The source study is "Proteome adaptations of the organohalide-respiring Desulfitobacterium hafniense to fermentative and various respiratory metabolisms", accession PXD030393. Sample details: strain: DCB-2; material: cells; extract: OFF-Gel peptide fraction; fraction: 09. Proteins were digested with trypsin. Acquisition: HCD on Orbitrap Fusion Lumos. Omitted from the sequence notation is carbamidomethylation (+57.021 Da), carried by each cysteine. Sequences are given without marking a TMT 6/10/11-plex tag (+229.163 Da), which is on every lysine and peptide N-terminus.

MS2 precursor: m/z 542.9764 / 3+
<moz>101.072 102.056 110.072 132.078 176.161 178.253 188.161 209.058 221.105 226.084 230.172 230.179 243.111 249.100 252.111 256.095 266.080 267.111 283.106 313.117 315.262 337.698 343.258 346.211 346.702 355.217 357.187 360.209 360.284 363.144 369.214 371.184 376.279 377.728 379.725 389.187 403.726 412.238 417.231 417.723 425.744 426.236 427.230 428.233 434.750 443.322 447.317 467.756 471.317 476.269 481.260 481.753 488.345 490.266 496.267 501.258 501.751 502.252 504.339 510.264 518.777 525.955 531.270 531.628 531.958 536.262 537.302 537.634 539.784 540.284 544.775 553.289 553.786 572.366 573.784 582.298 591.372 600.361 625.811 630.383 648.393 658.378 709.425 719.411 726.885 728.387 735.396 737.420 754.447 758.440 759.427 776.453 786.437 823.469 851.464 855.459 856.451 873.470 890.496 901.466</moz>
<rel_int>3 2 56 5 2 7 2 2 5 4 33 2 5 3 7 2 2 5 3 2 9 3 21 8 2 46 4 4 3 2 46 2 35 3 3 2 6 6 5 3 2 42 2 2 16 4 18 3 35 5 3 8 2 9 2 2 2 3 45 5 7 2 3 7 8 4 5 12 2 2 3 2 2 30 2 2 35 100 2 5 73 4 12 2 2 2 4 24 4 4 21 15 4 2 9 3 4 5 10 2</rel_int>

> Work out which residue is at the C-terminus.
Residue: lysine (K).

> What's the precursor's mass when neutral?
With 1.00728 as the proton mass, (m/z − 1.00728) × 3 = 1625.907 Da.

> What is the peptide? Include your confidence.
IQEHNQGSGAK
How sure: 99%

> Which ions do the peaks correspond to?
600.361,b3
648.393,y5
110.072,H immonium
369.214,b4++
504.339,y3
426.236,b5++
376.279,y1
591.372,y4
471.317,b2
230.172,tag ion
572.366,a3
737.420,b4
759.427,y6-NH3
343.258,b1
447.317,y2
776.453,y6
709.425,a4
890.496,y7
490.266,b6++
851.464,b5
315.262,a1
481.753,b6-NH3++
518.777,b7++
252.111,internal HN
537.302,p-NH3+++
510.264,b7-NH3++
417.231,b5-H2O++
630.383,y5-H2O
873.470,y7-NH3
267.111,internal EH
243.111,internal NQ
758.440,y6-H2O
360.209,b4-H2O++
443.322,a2
101.072,Q immonium
379.725,y6-H2O++
417.723,b5-NH3++
249.100,internal EH-H2O
481.260,b6-H2O++
553.786,b8-NH3++
823.469,a5
719.411,b4-H2O
553.289,b8-H2O++
102.056,E immonium